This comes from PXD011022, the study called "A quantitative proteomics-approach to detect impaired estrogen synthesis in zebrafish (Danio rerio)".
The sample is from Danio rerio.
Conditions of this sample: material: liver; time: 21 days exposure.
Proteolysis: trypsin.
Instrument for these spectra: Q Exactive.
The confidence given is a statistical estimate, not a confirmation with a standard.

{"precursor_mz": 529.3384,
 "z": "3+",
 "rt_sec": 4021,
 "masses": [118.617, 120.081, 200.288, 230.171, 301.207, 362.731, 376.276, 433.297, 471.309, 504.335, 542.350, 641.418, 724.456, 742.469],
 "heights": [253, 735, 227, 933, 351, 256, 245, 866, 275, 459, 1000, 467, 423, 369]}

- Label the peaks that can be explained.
  m/z 230.171: tag ion
m/z 301.207: b1
m/z 376.276: y1
m/z 433.297: y2
m/z 471.309: b3
m/z 504.335: y3
m/z 542.350: b4
m/z 641.418: b5
m/z 724.456: b6-H2O
m/z 742.469: b6

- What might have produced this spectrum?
  [+229.1629]-AGIAVTVAGLAGK[+229.1629] (0.99)

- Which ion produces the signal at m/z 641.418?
  The peak at m/z 641.418 comes from b5, that is, the first 5 residues (AGIAV), charge 1+.

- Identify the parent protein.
  Parkinson disease protein 7 homolog (park7, Q5XJ36), residues 29 to 41.